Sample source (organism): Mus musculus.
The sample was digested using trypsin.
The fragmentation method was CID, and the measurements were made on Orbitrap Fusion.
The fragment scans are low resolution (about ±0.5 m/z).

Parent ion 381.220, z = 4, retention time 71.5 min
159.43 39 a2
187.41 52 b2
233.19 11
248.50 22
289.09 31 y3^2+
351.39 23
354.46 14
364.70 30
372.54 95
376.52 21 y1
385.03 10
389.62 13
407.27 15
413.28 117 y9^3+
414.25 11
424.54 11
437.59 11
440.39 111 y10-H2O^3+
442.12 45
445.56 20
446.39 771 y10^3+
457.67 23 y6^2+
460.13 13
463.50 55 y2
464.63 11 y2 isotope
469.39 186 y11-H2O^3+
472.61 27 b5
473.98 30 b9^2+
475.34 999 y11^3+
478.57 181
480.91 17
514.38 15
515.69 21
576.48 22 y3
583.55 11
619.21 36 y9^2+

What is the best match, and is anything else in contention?
VSVADHSLHLSK[TMT6plex]
Assignment confidence: 99%
Runners-up: none found

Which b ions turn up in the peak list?
b2, b5 and b9.

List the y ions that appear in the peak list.
y1, y2, y3, y6, y9, y10 and y11.

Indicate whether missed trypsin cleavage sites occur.
No missed sites.